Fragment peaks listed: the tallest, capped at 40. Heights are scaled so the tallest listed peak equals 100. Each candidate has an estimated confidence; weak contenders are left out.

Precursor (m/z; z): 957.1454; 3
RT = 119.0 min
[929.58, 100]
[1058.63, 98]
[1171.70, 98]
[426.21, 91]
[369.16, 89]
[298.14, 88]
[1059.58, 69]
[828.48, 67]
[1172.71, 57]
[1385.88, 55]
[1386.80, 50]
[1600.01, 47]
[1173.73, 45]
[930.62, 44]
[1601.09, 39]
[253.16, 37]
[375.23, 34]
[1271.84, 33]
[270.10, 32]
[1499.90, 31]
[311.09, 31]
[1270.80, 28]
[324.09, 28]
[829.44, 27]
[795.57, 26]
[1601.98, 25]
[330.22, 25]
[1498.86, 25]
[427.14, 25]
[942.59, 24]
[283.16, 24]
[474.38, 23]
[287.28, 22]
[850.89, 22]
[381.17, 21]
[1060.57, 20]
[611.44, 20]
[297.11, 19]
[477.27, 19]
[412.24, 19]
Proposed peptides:
#1 QE(cam)AGLGSLFYFTLDVLETGC(cam)HVLSR (prob. 30%)
#2 another sequence or form (prob. 70%)
Interpreted peaks: a2 287.28; b2-H2O 297.11; y3 375.23; y4 474.38; y5 611.44; b8-H2O 795.57; y7 828.48; y7 iso1 829.44; y8 929.58; y8 iso1 930.62; b9-H2O 942.59; y9 1058.63; y9 iso1 1059.58; y10 1171.70; y10 iso1 1172.71; y11 or b11 1270.80; y12 1385.88; y12 iso1 1386.80; y13 1498.86; y14 or b14 1600.01

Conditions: Protein cleavage by trypsin. Peptide fragmentation: HCD. Fragment tolerance: 0.5 m/z.